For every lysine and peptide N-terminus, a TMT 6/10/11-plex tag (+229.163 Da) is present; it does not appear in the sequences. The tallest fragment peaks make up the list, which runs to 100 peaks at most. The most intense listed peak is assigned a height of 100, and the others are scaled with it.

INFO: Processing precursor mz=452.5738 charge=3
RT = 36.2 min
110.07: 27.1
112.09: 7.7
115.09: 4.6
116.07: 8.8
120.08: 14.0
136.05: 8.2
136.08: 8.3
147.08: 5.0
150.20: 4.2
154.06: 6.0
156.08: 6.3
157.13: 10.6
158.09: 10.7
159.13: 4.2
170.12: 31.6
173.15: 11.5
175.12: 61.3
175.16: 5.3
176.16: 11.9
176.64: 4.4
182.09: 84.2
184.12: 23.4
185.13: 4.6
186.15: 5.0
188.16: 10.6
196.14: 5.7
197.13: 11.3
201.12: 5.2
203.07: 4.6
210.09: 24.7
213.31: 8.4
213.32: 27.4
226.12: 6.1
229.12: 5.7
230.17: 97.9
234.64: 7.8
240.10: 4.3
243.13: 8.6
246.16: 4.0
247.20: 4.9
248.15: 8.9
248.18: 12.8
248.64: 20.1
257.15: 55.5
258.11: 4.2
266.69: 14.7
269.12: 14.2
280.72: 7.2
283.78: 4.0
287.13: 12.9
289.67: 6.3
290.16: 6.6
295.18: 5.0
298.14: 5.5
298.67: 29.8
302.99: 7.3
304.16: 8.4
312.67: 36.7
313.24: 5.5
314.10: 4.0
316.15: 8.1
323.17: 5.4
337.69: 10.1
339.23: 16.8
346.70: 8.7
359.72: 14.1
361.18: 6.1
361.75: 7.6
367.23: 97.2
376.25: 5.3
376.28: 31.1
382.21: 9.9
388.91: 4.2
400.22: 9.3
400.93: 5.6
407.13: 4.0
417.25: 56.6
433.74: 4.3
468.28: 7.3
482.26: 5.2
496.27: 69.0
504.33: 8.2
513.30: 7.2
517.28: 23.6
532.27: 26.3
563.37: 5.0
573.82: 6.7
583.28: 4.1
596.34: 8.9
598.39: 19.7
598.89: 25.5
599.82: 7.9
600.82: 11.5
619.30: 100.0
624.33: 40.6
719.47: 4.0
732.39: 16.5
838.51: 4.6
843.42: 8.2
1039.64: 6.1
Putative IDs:
1) HEQISDLER: high, 99%
Molecular formula: C54[13C]4H95N16[15N]O20
Precursor mass error: -3.5 ppm
Cleavages seen: 8 of 8
Protein: Tripeptidyl-peptidase 2 (TPP2, A0A3Q2KK21)
Protein positions: 862-870
Protein's organism: Equus caballus
Measured neutral mass: 1354.700 Da
Fragment ions: 110.07 [immonium H], 112.09 [immonium R-NH3], 158.09 [y1-NH3], 175.12 [y1], 184.12 [b1^2+], 201.12 [int IS], 203.07 [int SD], 229.12 [int DL], 230.17 [cleaved tag], 240.10 [int EQ-H2O], 243.13 [int LE], 248.64 [b2^2+], 258.11 [int EQ], 287.13 [y2-NH3], 298.14 [int ISD-H2O], 304.16 [y2], 312.67 [b3^2+], 316.15 [int ISD], 339.23 [a1], 367.23 [b1], 400.22 [y3-NH3], 417.25 [y3], 468.28 [a2], 496.27 [b2], 532.27 [y4], 596.34 [a3], 619.30 [y5], 624.33 [b3], 732.39 [y6], 843.42 [y7-NH3]

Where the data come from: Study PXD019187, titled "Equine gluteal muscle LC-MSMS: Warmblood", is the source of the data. The analysed material came from Equus caballus. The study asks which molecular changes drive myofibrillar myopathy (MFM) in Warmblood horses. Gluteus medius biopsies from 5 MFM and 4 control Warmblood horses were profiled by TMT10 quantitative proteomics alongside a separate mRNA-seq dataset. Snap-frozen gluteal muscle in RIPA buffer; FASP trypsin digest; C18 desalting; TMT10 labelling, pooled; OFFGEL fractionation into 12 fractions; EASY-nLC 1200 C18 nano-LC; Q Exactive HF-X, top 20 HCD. Recorded for this sample: strain: Warmblood; material: gluteus medius muscle; mixed groups: myofibrillar myopathy and control horses in one TMT10 set; extract: RIPA buffer protein extract, tryptic peptides. enzyme=trypsin.